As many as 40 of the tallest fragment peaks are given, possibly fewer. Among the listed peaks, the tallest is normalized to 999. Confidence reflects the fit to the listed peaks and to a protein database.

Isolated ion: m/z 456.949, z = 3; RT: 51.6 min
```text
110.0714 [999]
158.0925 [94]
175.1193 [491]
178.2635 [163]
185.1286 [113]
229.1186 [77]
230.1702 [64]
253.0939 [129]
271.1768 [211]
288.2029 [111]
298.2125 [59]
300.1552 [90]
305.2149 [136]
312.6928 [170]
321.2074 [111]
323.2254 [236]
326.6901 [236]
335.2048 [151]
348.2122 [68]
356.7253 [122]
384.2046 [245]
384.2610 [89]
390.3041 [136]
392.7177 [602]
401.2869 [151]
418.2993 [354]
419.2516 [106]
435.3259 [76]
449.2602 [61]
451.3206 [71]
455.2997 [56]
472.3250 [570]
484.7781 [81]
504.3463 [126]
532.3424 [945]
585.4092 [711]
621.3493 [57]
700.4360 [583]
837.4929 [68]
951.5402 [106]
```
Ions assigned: y(1) +R 175.1193; y(2) +L 288.2029; y(3) +L 401.2869; y(4) +A 472.3250; y(5) +I 585.4092; y(6) +D 700.4360; y(7) +H 837.4929; y(7)²⁺ 419.2516; y(8) +N 951.5402; b(1) +(tmtpro)-I 418.2993; b(2) +N 532.3424; b(3)²⁺ +H 335.2048; b(4)²⁺ +D 392.7177; b(5)²⁺ +I 449.2602; b(6)²⁺ +A 484.7781; y(1)-NH3 158.0925; y(2)-NH3 271.1768; y(3)-NH3 384.2610; y(4)-NH3 455.2997; b(3)-NH3²⁺ 326.6901; b(4)-NH3²⁺ 384.2046; a(1) 390.3041; a(2) 504.3463; int IA 185.1286; int DI 229.1186; int HD 253.0939; int IAL 298.2125; int DIA 300.1552; H immonium 110.0714; whole tag 305.2149
Hits: {"(tmtpro)-INHDIALLR": "99%"}
Mods: a TMTpro tag on the N-terminus
Chemical formula: C55[13C]7H106N16[15N]2O16
Bonds covered: 8 of 8
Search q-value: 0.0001
Protein: Coagulation factor VII (F7, P70375)
Taxon: Mus musculus
Observed mass: 1367.825 Da
Residues whose order the peaks leave open: none

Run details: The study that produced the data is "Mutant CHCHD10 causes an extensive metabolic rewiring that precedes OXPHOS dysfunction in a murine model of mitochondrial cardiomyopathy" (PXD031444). Organism(s): Mus musculus. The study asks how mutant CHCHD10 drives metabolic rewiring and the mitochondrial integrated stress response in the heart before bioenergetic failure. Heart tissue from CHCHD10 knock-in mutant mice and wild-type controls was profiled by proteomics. Protease used: trypsin. The measurements used Orbitrap Fusion Lumos as the mass spectrometer and HCD for fragmentation.